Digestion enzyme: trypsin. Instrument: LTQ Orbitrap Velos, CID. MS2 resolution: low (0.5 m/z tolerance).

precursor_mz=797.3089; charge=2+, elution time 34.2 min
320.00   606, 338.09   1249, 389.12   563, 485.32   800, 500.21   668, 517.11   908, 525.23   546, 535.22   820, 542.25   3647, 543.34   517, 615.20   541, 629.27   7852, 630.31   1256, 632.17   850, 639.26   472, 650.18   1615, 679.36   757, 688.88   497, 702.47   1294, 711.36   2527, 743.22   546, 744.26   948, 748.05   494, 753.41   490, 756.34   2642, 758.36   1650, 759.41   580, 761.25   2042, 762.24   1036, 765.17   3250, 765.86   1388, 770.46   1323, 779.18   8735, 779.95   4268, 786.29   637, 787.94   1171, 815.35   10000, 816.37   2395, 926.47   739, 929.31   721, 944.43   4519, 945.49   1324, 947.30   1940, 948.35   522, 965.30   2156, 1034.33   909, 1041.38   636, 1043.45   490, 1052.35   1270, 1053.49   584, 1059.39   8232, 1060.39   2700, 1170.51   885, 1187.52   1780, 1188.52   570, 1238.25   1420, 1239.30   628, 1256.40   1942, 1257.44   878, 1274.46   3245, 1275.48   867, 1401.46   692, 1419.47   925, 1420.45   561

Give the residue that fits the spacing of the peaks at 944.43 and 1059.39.
The distance between the peaks is 114.96, which fits the residue mass of aspartate (D), 115.03.

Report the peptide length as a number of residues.
The peptide is 14 residues long.

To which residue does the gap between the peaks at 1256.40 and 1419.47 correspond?
That is a gap of 163.07, so it matches tyrosine (Y) (residue mass 163.06).

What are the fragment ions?
y7	815.35
b7	779.18
y9	1059.39
y5	629.27
y8	944.43
y4	542.25
y11	1274.46
y9 M+1	1060.39
y12 2+	711.36
y7 M+1	816.37
b9	965.30
b7-H2O	761.25
b12	1256.40
b9-H2O	947.30
y10	1187.52
y6	758.36
b6	650.18
y8 M+1	945.49
y12-H2O 2+	702.47
b10	1052.35
y5 M+1	630.31
y2	338.09
b13	1419.47
b10-H2O	1034.33
b5-H2O	517.11
y10-NH3	1170.51
y11 M+1	1275.48
b6-H2O	632.17
b5	535.22
y3	485.32
y8-H2O	926.47
b13-H2O	1401.46
y9-H2O	1041.38
b3	320.00
b10 M+1	1053.49
y6 M+1	759.41
y10 M+1	1188.52
b4-H2O	389.12
b13 M+1	1420.45
y4-NH3	525.23
y4 M+1	543.34

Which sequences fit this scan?
GDM[+15.9949]SQDEGESGFYR
Certainty: high, 99%